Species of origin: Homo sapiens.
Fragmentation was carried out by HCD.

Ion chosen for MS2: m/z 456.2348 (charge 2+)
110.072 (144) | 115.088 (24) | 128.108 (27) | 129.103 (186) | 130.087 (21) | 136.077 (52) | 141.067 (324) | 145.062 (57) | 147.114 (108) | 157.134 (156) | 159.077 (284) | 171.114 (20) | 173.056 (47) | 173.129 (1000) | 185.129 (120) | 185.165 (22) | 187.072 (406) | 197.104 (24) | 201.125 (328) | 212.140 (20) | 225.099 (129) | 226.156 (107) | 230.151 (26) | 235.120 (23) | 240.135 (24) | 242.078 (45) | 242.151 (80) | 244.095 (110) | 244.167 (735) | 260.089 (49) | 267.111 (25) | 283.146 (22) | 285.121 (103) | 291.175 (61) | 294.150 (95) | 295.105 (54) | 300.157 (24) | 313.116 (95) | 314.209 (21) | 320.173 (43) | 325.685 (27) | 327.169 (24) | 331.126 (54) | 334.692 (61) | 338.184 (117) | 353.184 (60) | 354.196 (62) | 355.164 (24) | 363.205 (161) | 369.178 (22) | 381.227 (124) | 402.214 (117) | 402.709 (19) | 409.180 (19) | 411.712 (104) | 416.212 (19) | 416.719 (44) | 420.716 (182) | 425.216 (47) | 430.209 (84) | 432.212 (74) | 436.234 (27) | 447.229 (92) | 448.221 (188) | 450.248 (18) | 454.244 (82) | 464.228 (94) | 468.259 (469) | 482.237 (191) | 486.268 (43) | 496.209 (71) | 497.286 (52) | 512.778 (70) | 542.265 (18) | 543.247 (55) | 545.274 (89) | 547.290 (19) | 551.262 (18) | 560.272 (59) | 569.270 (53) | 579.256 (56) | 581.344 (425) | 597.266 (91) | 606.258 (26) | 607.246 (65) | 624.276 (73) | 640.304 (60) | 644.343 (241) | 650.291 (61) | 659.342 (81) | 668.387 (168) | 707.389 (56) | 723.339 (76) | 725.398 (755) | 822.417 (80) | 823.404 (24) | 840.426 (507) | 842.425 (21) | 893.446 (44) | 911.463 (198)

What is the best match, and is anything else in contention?
ADGSLSHPK (confidence 0.99)

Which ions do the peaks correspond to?
immonium H (110.072), y1-H2O (129.103), y1-NH3 (130.087), int GS (145.062), y1 (147.114), a2 (159.077), int DG (173.056), int SL-CO (173.129), b2 (187.072), int SH-CO (197.104), int SL (201.125), int SH (225.099), y2-H2O (226.156), int HP (235.120), int DGS-H2O (242.078), b3 (244.095), y2 (244.167), int DGS (260.089), y5++ (291.175), b4-H2O (313.116), int LSH-H2O (320.173), y6-H2O++ (325.685), b4 (331.126), y6++ (334.692), int LSH (338.184), y7-H2O++ (354.196), y7++ (363.205), y3 (381.227), y8-H2O++ (411.712), y8++ (420.716), int SLSH (425.216), prec-H2O++ (447.229), y4-H2O (450.248), y4 (468.259), y5 (581.344), b7-H2O (650.291), y7-H2O (707.389), y7 (725.398), y8-H2O (822.417), y8-NH3 (823.404), y8 (840.426), prec (911.463)

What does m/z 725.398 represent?
Assignment for m/z 725.398: y7, i.e. the last 7 residues (GSLSHPK), charge 1+.